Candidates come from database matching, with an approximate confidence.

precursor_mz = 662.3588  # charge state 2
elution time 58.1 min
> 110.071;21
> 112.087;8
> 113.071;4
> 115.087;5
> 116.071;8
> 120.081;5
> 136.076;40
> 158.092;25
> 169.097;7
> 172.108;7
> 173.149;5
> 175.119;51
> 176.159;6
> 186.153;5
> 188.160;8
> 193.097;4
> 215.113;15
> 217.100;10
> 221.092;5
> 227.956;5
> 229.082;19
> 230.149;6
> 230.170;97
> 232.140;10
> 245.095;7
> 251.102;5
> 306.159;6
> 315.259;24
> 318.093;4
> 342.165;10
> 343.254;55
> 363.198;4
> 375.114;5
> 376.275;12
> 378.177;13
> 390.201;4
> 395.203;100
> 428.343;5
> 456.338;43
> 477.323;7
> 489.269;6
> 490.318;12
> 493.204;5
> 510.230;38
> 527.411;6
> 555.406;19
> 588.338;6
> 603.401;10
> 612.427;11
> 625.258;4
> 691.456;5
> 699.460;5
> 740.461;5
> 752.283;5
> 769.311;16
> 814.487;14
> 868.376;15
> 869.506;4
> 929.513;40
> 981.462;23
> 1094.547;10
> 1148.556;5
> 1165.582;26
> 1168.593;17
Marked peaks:
ion	m/z
y1 +R	175.119
y2 +G	232.140
y3 +Y	395.203
y4 +D	510.230
y5 +D	625.258
y7 +GS	769.311
y8 +V	868.376
y9 +L	981.462
b1 +[TMT6plex]-L	343.254
b2 +L	456.338
b3 +V	555.406
b4 +G	612.427
b5 +S	699.460
b6 +D	814.487
b7 +D	929.513
y1-17	158.092
y2-17	215.113
y3-17	378.177
y4-17	493.204
y7-17	752.283
a1	315.259
a2	428.343
a3	527.411
int YG-28	193.097
int YG	221.092
int SDD	318.093
int GSDD	375.114
immonium R-17	112.087
immonium Y	136.076
cleaved tag	230.170
ID: [TMT6plex]-LLVGSDDYGR (0.99)
Calculated mass: 1322.7033 Da | Precursor mass error: -0.2 ppm | Backbone bonds with an ion: 9 of 9 | Species: Drosophila melanogaster | Neutral mass: 1322.703 Da | Order not shown by the fragments: none

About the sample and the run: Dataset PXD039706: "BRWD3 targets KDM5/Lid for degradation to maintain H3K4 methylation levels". Sample species: Drosophila melanogaster. Sample details: material: embryos; time: 18-24 h after egg laying; extract: anti-HA immunoprecipitation; mixed conditions: BRWD3-HA IP and Oregon-R control IP, 3 replicates each. The proteins had been digested by trypsin. Instrument and fragmentation method: Orbitrap Fusion, HCD.